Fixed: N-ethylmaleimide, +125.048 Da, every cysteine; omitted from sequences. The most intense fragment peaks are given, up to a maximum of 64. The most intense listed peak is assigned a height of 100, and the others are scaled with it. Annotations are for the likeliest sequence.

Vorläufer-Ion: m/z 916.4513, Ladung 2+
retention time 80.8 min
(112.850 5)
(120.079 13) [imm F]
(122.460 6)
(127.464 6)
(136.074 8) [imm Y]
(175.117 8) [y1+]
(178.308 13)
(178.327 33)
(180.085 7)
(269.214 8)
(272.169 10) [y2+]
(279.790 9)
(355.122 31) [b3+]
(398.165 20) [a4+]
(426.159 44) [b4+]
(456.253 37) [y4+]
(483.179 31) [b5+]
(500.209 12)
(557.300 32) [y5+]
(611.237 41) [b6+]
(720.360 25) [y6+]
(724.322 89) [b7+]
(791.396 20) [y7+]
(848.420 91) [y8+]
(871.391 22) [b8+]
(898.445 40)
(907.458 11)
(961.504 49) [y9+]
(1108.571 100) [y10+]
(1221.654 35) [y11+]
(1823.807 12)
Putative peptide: [Gln->pyro-Glu]-QENAGQLFLGAYTPSPR (0.99)
Mods: cyclisation to pyroglutamate on the N-terminus
Chemical formula: C82H122N22O26
Calculated monoisotopic mass: 1830.8901 Da
Mass error: -1.1 ppm
Intensity explained: 81%
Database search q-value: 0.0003
Measured neutral mass: 1830.888 Da
Residues the ladder does not order: Q1-N3, P14-S15

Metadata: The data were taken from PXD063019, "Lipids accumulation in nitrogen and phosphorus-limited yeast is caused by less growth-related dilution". The study covers Yarrowia lipolytica and Rhodotorula toruloides. The digest was prepared with trypsin. Fragmentation technique: HCD.